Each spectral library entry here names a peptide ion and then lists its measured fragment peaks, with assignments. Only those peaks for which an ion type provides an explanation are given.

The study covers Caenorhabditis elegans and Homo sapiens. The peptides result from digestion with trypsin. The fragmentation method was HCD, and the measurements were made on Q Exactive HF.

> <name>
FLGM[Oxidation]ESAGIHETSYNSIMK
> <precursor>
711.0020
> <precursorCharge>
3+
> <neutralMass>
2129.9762
> 1379.67:72 [y12]
> 1209.56:169 [y10]
> 1072.50:139 [y9]
> 943.45:152 [y8]
> 935.92:123 [y17++]
> 927.41:42 [b17++]
> 926.91:28 [y17-H2O++]
> 903.92:201 [y17-CH4SO++]
> 842.41:80 [y7]
> 833.90:70 [y15++]
> 824.88:45 [y15-H2O++]
> 770.36:26 [b14++]
> 769.37:115 [y14++]
> 755.37:39 [y6]
> 725.85:42 [y13++]
> 690.33:35 [y12++]
> 605.28:125 [y10++]
> 596.28:23 [y10-H2O++]
> 592.31:55 [y5]
> 478.27:61 [y4]
> 391.24:47 [y3]
> 334.11:49 [internal GM[Oxidation]E]
> 318.18:94 [b3]
> 278.15:365 [y2]
> 277.09:30 [internal M[Oxidation]E]
> 267.11:40 [internal HE]
> 261.16:217 [b2]
> 260.14:43 [y2-H2O]
> 233.17:1000 [a2]
> 205.06:83 [internal GM[Oxidation]]
> 171.11:23 [internal LG]
> 147.11:175 [y1]
Assignment confidence: near certain, 99%

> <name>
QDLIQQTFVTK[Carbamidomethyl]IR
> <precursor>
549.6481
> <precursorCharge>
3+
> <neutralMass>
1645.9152
> 1049.60:134 [y8]
> 921.55:334 [y7]
> 820.51:437 [y6]
> 673.44:774 [y5]
> 580.33:288 [y9-H2O++]
> 574.37:898 [y4]
> 516.30:106 [y8-H2O++]
> 473.32:209 [y3]
> 470.26:101 [b4]
> 452.25:209 [b4-H2O]
> 442.26:152 [a4]
> 357.18:296 [b3]
> 339.17:178 [b3-H2O]
> 288.20:851 [y2]
> 244.09:229 [b2]
> 242.15:153 [internal IQ]
> 227.18:221 [internal LI]
> 227.07:110 [b2-NH3]
> 226.08:166 [b2-H2O]
> 201.12:191 [internal VT]
> 199.18:501 [internal LI-CO]
> 175.12:536 [y1]
> 173.13:111 [internal VT-CO]
> 120.08:1000 [immonium F]
Assignment confidence: very likely, 90%

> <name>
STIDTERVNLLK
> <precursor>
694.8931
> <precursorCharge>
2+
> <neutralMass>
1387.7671
> 1242.68:184 [b11]
> 1214.68:162 [a11]
> 1200.69:165 [y10]
> 1129.59:407 [b10]
> 1101.59:330 [a10]
> 1087.61:381 [y9]
> 1016.50:384 [b9]
> 803.39:82 [b7]
> 685.88:90 [parent-H2O++]
> 600.85:158 [y10++]
> 565.30:75 [b10++]
> 508.76:84 [b9++]
> 499.75:82 [b9-H2O++]
> 486.80:125 [y8++]
> 284.16:223 [b3-H2O]
> 260.20:360 [y2]
> 242.19:78 [y2-H2O]
> 229.12:78 [internal ID]
> 228.13:75 [internal NL]
> 215.14:124 [internal TI]
> 201.12:160 [internal ID-CO]
> 197.13:75 [internal TI-H2O]
> 189.09:430 [b2]
> 187.14:166 [internal TI-CO]
> 171.08:91 [b2-H2O]
> 161.09:271 [a2]
> 147.11:1000 [y1]
> 130.09:612 [y1-NH3]
> 129.10:835 [y1-H2O]
> 102.06:121 [immonium E]
Assignment confidence: near certain, 99%